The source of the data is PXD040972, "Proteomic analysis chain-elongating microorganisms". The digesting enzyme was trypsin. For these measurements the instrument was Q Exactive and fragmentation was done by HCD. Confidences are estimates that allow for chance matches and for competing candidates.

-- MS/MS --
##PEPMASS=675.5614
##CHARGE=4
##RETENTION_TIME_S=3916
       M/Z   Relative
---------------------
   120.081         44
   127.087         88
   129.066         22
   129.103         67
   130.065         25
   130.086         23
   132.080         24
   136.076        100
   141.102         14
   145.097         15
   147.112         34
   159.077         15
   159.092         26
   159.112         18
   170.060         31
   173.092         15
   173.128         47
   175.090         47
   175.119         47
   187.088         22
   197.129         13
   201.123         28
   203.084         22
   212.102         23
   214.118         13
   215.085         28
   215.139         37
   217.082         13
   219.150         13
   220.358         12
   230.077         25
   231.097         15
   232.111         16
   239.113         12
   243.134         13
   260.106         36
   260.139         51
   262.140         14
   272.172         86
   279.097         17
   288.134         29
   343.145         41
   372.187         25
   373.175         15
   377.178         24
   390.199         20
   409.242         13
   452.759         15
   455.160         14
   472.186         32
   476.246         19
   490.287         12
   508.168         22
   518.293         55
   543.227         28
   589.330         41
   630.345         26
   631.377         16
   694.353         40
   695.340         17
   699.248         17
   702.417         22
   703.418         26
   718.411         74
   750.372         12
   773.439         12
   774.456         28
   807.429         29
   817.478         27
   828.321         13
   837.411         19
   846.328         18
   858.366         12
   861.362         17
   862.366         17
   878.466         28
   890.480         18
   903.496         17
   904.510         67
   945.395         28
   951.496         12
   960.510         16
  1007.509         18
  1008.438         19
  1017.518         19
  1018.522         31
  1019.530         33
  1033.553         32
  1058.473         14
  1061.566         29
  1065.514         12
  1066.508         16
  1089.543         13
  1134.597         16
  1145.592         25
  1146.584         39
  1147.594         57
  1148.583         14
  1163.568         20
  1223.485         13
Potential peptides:
  ISDEEHTFVYDNDTESVSIKQDK | confident, 99%
Modifications: none | Molecular formula: C115H175N29O46 | Calculated monoisotopic mass: 2698.2246 Da | Precursor error: -3.0 ppm | Matched intensity: 30% | Bond coverage: 12 of 22 | Order not shown by the fragments: I1-S2, D3-V9, Y10-D13
Assigned peaks:
m/z 120.08: Imm-F
m/z 129.10: y1-H2O
m/z 130.09: y1-NH3
m/z 136.08: Imm-Y
m/z 147.11: y1
m/z 173.13: a2
m/z 187.09: y3-NH3++
m/z 201.12: b2
m/z 262.14: y2
m/z 372.19: y3-H2O
m/z 373.18: y3-NH3
m/z 390.20: y3
m/z 409.24: y7++
m/z 452.76: y8++
m/z 508.17: internal YDND
m/z 518.29: y4
m/z 631.38: y5
m/z 718.41: y6
m/z 817.48: y7
m/z 904.51: y8
m/z 1033.55: y9
m/z 1058.47: b9
m/z 1134.60: y10